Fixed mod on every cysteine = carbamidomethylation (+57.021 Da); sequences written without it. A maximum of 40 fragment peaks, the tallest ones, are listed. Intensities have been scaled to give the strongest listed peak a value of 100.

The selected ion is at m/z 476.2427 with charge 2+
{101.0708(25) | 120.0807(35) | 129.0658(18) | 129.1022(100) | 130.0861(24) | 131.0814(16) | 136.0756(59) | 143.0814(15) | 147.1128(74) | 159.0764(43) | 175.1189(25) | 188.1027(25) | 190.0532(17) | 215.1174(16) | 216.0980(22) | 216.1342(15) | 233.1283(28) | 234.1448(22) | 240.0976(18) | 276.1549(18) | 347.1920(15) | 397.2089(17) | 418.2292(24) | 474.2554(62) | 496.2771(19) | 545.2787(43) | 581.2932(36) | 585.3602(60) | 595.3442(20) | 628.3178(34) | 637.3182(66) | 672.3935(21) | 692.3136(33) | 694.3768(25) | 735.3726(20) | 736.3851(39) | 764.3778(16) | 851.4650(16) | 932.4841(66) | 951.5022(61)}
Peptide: NTVYPTEK (confidence 99%)
Chemical formula: C42H66N10O15
Monoisotopic mass: 950.4709 Da
Mass error: -0.1 ppm
Share of listed intensity explained: 37%
Cleavages seen: 5 of 7
Assignments: y(1)-H2O = 129.1022, y(1) = 147.1128, y(5) = 637.3182, y(4) = 474.2554, immonium Y = 136.0756, y(6) = 736.3851, a(2) = 188.1027, y(1)-NH3 = 130.0861, b(2) = 216.0980, y(2) = 276.1549

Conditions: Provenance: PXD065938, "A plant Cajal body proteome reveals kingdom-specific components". The sample was obtained from Nicotiana benthamiana. Conditions of this sample: material: leaf nuclear fractions and isolated Cajal bodies; extract: fluorescence-activated sorted nuclei and particles, crosslink reversed; method: label-free, Orbitrap Exploris 480, top20 HCD; pooled peak list. The sample was digested using trypsin. These are deconvoluted peaks, so an ion of higher charge, the precursor included, can appear at its 1+ m/z.